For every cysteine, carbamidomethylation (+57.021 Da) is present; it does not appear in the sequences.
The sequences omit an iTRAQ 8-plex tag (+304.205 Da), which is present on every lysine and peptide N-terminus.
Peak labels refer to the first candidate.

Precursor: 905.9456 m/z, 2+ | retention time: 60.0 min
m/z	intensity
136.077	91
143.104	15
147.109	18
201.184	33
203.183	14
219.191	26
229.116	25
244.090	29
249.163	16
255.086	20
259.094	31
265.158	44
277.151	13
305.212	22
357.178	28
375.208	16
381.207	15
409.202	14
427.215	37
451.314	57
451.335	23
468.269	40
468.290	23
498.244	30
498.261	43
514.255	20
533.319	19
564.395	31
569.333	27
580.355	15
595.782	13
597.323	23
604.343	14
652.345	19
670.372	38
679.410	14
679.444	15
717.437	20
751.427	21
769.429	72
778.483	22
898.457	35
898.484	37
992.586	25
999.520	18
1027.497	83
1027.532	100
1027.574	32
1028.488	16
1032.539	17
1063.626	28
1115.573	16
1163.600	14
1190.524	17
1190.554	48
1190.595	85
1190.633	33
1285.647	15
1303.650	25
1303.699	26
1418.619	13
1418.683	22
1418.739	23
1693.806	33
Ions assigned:
ion	m/z
y2 +FV	265.158
b1 +Y	468.269
b2 +T	569.333
b3 +T	670.372
b4 +V	769.429
b5 +E	898.484
b6 +E	1027.532
b7 +Y	1190.595
b8 +L	1303.650
b9 +D	1418.683
b11 +QF	1693.806
b4-H2O	751.427
b8-H2O	1285.647
LDQ internal	357.178
imm(Y)	136.077
tag ion	305.212
First choice: YTTVEEYLDQFV (very high, 99%)
Modifications: only the fixed ones; Formula: C77[13C]7H123N16[15N]O27; Monoisotopic mass: 1809.8980 Da; Precursor neutral mass: 1809.877 Da; Order not fixed by the main ion series: none

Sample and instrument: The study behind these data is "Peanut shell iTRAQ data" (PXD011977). The sample originates from Arachis hypogaea. Experimental condition: run type: fraction series; material: shell; extract: high-pH reversed-phase peptide fraction; itraq channels: mixed treatment conditions. The proteins were cleaved with trypsin. Measured on TripleTOF 5600.